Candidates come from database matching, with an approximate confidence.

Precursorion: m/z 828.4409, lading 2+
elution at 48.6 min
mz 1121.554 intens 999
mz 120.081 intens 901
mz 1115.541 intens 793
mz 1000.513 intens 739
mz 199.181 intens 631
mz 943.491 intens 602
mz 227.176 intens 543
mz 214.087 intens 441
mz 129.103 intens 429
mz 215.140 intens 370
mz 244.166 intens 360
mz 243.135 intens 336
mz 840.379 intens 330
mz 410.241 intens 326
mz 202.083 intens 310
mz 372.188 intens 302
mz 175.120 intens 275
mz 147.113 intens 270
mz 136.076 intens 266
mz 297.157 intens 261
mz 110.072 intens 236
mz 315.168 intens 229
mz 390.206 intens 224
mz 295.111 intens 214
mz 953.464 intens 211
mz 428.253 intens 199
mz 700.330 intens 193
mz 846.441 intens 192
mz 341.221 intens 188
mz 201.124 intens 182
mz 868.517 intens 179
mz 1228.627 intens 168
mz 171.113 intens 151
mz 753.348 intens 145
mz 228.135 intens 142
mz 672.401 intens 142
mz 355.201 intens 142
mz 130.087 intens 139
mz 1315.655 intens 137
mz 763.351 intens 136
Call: LLNSIDGPPTFEQPK (90%)
Modified residues: none
Chemical formula: C75H118N18O24
Calculated mass: 1654.8566 Da
Precursor error: +6.4 ppm
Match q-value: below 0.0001
Order not shown by the fragments: P9-Q13
Peak annotations:
y1	147.113
y2	244.166
y7	846.441
y8	943.491
y9	1000.513
y10	1115.541
y11	1228.627
y12	1315.655
b2	227.176
b3	341.221
b4	428.253
y1-18	129.103
y1-17	130.087
y3-17	355.201
b4-18	410.241
a2	199.181
internal-SI	201.124
internal-NS	202.083
internal-LN	228.135
internal-LNS-18	297.157
internal-LNS	315.168
internal-PPTFEQ	700.330
immonium F	120.081
Probably mixed in: EIFM[Oxidation]PALSSTMTEGK, charge 2, m/z 829.40; its peaks: b2 243.135, b3 390.206, y7 753.348, y8 840.379, y9 953.464, y11 1121.554

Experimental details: Digestion enzyme: trypsin. Which fragmentation method? HCD.